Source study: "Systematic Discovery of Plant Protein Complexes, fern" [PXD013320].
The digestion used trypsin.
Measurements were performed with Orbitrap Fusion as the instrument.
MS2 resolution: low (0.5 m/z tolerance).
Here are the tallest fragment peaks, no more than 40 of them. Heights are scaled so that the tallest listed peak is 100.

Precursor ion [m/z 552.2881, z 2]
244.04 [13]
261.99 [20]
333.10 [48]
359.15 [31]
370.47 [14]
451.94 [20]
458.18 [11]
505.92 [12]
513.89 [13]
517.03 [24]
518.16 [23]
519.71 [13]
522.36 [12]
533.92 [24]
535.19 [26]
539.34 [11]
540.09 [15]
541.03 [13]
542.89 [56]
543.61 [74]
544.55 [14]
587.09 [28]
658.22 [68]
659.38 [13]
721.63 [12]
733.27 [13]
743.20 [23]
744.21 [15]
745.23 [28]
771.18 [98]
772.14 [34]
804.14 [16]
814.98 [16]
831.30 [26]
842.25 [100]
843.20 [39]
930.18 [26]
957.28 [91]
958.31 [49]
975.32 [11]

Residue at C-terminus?
The residue is lysine (K).

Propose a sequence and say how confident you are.
RSDVEAIADK
Est. probability: 0.99

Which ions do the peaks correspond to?
mz,ion
261.99,y2 +DK
333.10,y3 +A
517.03,y5 +AI
745.23,y7 +VE
244.04,b2 +RS
359.15,b3 +D
458.18,b4 +V
587.09,b5 +E
658.22,b6 +A
771.18,b7 +I
842.25,b8 +A
957.28,b9 +D
743.20,a7
542.89,precursor-H2O++
659.38,b6 M+1
772.14,b7 M+1
843.20,b8 M+1
958.31,b9 M+1

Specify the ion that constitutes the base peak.
The peak at m/z 842.25 is b8: the first 8 residues (RSDVEAIA), charge 1+.

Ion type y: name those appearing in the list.
y2, y3, y5 and y7.

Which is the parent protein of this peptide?
Succinate--CoA ligase [ADP-forming] subunit beta, mitochondrial (KP509_13G077600, A0A8T2TJ41), residues 102 to 111.

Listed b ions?
b2, b3, b4, b5, b6, b7, b8 and b9.